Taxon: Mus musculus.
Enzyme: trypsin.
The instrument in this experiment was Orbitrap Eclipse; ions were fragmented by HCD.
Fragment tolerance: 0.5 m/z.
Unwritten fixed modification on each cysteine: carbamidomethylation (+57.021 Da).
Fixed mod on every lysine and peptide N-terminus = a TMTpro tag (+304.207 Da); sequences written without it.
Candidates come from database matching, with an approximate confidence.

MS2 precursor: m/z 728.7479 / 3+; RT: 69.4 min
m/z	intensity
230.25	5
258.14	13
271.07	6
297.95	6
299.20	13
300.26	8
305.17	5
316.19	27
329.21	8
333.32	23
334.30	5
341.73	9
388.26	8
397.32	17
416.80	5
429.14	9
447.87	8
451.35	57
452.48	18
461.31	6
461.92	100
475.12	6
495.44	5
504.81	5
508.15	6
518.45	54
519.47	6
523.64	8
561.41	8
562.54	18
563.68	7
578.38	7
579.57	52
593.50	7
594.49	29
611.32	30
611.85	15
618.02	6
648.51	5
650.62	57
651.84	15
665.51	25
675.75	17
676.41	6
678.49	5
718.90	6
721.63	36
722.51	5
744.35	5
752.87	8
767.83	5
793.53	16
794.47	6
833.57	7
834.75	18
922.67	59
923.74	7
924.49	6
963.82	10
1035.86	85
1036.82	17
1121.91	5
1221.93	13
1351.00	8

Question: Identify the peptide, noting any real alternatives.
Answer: FAAAQELWELAAQK
Assignment confidence: 99%

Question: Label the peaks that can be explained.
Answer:
ion	m/z
b4++	333.32
b5++	397.32
y1	451.35
b6++	461.92
a2	495.44
b7++	518.45
y2-NH3	562.54
y2-NH3 iso1	563.68
y2	579.57
b3	594.49
b8++	611.32
y3	650.62
b4	665.51
y4	721.63
y4 iso1	722.51
b5	793.53
b5 iso1	794.47
y5	834.75
b6	922.67
b6 iso1	923.74
y6	963.82
b7	1035.86
b7 iso1	1036.82
b8	1221.93
b9	1351.00

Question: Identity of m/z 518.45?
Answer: The peak at m/z 518.45 belongs to b7++, i.e. the first 7 residues (FAAAQEL), charge 2+.

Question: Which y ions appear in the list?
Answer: y1, y2, y3, y4, y5 and y6.